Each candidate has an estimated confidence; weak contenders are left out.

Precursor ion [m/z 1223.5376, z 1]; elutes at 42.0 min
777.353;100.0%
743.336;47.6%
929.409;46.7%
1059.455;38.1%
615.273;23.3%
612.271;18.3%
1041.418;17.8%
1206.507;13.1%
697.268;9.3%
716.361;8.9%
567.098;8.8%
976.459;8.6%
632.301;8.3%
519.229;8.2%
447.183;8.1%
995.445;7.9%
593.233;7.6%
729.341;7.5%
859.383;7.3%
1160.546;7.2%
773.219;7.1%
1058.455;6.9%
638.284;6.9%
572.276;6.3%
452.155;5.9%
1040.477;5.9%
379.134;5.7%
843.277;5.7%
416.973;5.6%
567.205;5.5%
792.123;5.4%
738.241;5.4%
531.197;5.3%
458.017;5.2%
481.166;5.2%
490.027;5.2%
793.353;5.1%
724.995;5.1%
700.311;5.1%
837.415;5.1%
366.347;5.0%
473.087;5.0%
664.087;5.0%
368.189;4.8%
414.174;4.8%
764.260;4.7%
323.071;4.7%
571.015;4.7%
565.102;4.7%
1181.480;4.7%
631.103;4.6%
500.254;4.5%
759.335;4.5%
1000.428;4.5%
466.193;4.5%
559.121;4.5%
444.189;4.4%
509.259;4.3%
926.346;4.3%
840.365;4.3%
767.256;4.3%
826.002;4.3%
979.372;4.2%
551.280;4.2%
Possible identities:
1. AEVM[+15.9949]PAQWEF, 99%
Molecular formula: C56H78N12O17S
Theoretical neutral mass: 1222.5329 Da
Matched intensity: 47%
Cleavages seen: 5 of 9
Protein: Glutamine synthetase (GLUL, P15104)
Position in protein: 195-204
Species: Homo sapiens
Measured neutral mass: 1222.530 Da
Stretches of unproven order: A1-M4, P5-A6
Ions assigned: 777.353 = y6, 743.336 = b7, 929.409 = b8, 615.273 = b6, 612.271 = PAQWE internal, 1041.418 = b9-17, 1206.507 = parent-17, 447.183 = b4, 1058.455 = b9, 759.335 = y6-18, 444.189 = QWE internal, 551.280 = b6-64

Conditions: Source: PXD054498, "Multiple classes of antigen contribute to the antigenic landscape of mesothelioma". Sample: Homo sapiens. Was there a digestion step? No, the peptides were measured without protease treatment. Measured on Bruker Daltonics timsTOF series.